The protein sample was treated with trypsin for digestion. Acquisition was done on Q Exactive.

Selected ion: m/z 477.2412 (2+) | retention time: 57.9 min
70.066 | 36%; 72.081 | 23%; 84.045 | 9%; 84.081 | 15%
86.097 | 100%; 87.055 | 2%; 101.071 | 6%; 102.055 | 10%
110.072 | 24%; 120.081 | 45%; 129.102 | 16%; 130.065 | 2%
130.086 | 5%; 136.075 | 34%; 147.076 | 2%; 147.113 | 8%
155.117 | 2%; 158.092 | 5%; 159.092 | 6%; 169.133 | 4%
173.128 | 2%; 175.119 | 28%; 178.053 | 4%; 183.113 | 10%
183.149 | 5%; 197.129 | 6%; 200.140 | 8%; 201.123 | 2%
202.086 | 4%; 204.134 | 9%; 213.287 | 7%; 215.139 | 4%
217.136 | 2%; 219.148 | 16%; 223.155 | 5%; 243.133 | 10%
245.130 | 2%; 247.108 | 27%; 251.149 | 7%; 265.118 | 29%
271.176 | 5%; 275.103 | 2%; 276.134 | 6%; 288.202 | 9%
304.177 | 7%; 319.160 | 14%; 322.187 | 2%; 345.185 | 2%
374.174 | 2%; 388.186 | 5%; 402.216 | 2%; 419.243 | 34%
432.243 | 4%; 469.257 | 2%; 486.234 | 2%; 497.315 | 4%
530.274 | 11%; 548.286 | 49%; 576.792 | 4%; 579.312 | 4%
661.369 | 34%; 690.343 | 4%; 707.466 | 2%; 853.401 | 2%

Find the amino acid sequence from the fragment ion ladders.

Precursor m/z 477.2412 at 2+ works out to 952.468 Da neutral mass.

y ladder (C-terminus first), start = water + proton (19.018):
y1 175.119: +156.101 = R
y2 288.202: +113.083 = L/I
y3 419.243: +131.041 = M
y4 548.286: +129.043 = E
y5 661.369: +113.083 = L/I
Last y ion to MH+: 292.11 = a gap, perhaps E + Y

Combined: <292.11>LEMLR. These steps give only the mass of each gap. Leu and Ile weigh the same, so both are written L.

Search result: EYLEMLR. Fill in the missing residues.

292.11: EY, 292.106 by calculation
The whole peptide comes to 952.469 Da, against 952.468 measured.

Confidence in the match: 99%
Peaks accounted for:
175.119,y1
288.202,y2
419.243,y3
548.286,y4
661.369,y5
158.092,y1-NH3
271.176,y2-NH3
402.216,y3-NH3
530.274,y4-H2O
322.187,y5-H2O 2+
275.103,b2-H2O
388.186,b3-H2O
102.055,a1
265.118,a2
215.139,int. LE-CO
217.136,int. ML-CO
243.133,int. LE
245.130,int. ML
374.174,int. LEM
84.045,imm E-H2O
86.097,imm L/I
136.075,imm Y